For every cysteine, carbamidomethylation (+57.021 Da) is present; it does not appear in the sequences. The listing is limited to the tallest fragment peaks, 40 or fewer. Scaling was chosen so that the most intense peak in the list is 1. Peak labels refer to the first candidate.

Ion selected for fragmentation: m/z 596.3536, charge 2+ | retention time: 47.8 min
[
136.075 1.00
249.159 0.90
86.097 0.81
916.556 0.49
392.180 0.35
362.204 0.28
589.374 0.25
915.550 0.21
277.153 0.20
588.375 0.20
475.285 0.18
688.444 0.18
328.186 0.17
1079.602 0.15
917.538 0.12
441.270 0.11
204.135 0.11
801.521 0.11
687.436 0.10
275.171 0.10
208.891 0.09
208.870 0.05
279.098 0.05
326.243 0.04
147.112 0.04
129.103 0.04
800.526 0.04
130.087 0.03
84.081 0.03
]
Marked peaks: y1 +K = 147.112 | y2 +G = 204.135 | y3 +A = 275.171 | y4 +S = 362.204 | y5 +I = 475.285 | y6 +I = 588.375 | y7 +V = 687.436 | y8 +L = 800.526 | y9 +D = 915.550 | b2 +LY = 277.153 | b3 +D = 392.180 | b8 = 917.538 | y1-H2O = 129.103 | y1-NH3 = 130.087 | a2 = 249.159 | int YD = 279.098 | int LVI = 326.243 | int DLV = 328.186 | int DLVI = 441.270 | Imm-K-NH3 = 84.081 | Imm-L/I = 86.097 | Imm-Y = 136.075
Likeliest peptide: LYDLVIISAGK (confidence 0.99)
PTMs: none
Precursor mass error: +1.3 ppm
Matched intensity: 80%
Protein match: Oxygenase subunit protein (RAM_26830, A0A9R0UAK2)
Protein positions: 137-147
Species: Amycolatopsis mediterranei
Neutral mass: 1190.693 Da
Order not shown by the fragments: L1-Y2

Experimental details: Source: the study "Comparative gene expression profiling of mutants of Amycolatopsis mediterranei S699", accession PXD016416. Taxon: Amycolatopsis mediterranei S699. Experimental condition: material: cells. The proteins underwent trypsin digestion. Tandem mass spectra were obtained on Q Exactive.